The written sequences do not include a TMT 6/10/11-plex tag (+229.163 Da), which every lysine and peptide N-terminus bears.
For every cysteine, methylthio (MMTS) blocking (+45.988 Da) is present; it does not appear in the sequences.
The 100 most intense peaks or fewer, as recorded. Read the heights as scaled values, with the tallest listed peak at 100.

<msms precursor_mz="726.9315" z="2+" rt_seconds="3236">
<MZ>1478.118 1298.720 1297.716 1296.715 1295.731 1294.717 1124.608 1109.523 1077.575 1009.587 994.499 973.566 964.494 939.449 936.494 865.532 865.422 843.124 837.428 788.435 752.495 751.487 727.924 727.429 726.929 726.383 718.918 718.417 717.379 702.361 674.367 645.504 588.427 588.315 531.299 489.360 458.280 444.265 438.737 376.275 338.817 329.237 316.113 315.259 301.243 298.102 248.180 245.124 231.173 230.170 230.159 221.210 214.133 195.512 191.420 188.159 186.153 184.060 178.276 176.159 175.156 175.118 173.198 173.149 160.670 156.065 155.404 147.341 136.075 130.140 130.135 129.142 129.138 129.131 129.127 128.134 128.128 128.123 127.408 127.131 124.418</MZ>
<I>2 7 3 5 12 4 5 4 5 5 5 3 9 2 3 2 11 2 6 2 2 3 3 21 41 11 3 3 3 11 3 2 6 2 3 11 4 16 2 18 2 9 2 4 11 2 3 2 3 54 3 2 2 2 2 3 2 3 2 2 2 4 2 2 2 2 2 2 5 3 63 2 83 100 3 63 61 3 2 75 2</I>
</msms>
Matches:
- VDSGNYVLK (prob. 0.90)
Modifications: only the fixed ones; Formula: C60[13C]8H111N13[15N]2O19; Calculated mass: 1451.8390 Da; Observed mass: 1451.848 Da
Ions assigned:
* 129.131 = reporter
* 129.138 = reporter
* 127.131 = reporter
* 130.135 = reporter
* 128.134 = reporter
* 128.128 = reporter
* 230.170 = tag ion
* 726.929 = p++
* 727.429 = p++ 13C
* 376.275 = y1+
* 444.265 = b2+
* 865.422 = b6+
* 301.243 = a1+
* 702.361 = b5+
* 489.360 = y2+
* 329.237 = b1+
* 964.494 = b7+
* 837.428 = a6+
* 588.427 = y3+
* 1009.587 = y7+
* 1077.575 = b8+
* 1124.608 = y8+
* 136.075 = Imm-Y
* 129.127 = reporter
* 531.299 = b3+
* 718.417 = p-NH3++
* 936.494 = a7+
* 751.487 = y4+
* 674.367 = a5+
* 231.173 = tag ion 13C
* 128.123 = reporter
* 718.918 = p-NH3++ 13C
* 130.140 = reporter
* 727.924 = p++ 13C2
* 865.532 = y5+
* 588.315 = b4+
* 752.495 = y4+ 13C
* 129.142 = reporter

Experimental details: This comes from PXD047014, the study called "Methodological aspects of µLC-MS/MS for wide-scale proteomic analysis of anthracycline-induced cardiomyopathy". The material is from Oryctolagus cuniculus. Conditions of this sample: strain: New Zealand White; material: left ventricular myocardium; tmt channels: daunorubicin-treated and saline control, 3 animals each. Protease for the digest: trypsin. Fragmentation by HCD; spectra measured on Q Exactive.